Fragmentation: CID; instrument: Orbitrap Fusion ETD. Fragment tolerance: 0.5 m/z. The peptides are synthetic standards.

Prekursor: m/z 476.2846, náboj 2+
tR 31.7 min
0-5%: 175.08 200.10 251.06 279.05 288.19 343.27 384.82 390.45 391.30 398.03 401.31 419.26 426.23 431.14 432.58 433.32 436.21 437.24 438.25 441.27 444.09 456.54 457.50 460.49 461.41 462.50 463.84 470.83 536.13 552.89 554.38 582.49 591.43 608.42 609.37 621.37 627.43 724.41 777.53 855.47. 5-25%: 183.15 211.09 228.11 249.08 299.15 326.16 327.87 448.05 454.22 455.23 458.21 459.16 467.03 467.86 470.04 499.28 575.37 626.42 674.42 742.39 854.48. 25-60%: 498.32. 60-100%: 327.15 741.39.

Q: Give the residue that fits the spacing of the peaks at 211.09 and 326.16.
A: Spacing 115.07 -> aspartate (D), residue mass 115.03.

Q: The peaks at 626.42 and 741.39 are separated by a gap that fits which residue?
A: Gap 114.97: aspartate (D), residue mass 115.03.

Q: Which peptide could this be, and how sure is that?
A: PLDQPLLR - confident

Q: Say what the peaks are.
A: 175.08 (y1), 183.15 (a2), 211.09 (b2), 288.19 (y2), 326.16 (b3), 401.31 (y3), 426.23 (a4), 436.21 (b4-18), 437.24 (b4-17), 454.22 (b4), 455.23 (b4 iso1), 467.03 (precursor-18^2+), 498.32 (y4), 499.28 (y4 iso1), 609.37 (y5-17), 626.42 (y5), 627.43 (y5 iso1), 724.41 (y6-17), 741.39 (y6), 742.39 (y6 iso1), 777.53 (b7), 854.48 (y7), 855.47 (y7 iso1)